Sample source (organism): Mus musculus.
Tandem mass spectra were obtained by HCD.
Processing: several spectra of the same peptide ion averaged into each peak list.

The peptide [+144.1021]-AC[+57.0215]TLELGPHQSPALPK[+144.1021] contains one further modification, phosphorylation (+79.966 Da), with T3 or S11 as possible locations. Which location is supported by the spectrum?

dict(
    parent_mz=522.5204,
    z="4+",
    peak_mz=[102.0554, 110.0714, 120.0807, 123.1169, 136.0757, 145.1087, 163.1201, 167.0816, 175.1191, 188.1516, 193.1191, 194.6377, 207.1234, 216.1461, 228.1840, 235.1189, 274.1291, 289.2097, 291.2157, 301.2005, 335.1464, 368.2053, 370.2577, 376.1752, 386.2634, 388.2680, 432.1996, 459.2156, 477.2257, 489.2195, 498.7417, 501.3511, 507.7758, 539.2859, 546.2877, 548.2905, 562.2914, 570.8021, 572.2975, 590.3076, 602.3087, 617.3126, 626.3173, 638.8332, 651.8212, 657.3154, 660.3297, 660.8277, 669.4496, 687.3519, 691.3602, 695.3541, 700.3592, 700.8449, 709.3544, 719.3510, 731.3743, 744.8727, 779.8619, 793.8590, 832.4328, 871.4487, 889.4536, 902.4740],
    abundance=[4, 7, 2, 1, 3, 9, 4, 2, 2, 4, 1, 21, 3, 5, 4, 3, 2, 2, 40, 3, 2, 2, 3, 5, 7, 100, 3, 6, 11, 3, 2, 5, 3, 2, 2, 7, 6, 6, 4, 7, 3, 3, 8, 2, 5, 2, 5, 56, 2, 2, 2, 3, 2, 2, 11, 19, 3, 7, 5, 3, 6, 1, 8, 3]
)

Site assignment: S11 ([+144.1021]-AC[+57.0215]TLELGPHQS[+79.9663]PALPK[+144.1021]). Placement on S11 fits b3 at 477.2257, b10²⁺ at 626.3173 and b5 at 719.3510; placement on T3 does not.

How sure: confident, 99%
Annotated peaks: 102.06 (E immonium), 110.07 (H immonium), 145.11 (tag ion), 188.15 (a1), 194.64 (y2²⁺), 207.12 (int(PH-CO)), 216.15 (b1), 235.12 (int(PH)), 291.22 (y1), 370.26 (y2-H2O), 376.18 (b2), 388.27 (y2), 459.22 (b3-H2O), 477.23 (b3), 501.35 (y3), 562.29 (b9²⁺), 572.30 (b4-H2O), 590.31 (b4), 617.31 (b10-H2O²⁺), 626.32 (b10²⁺), 660.83 (b11-H3PO4²⁺), 669.45 (y5), 691.36 (a5), 709.35 (b12-H3PO4²⁺), 719.35 (b5), 744.87 (b13-H3PO4²⁺), 793.86 (b13²⁺), 832.43 (b6), 871.45 (b7-H2O), 889.45 (b7)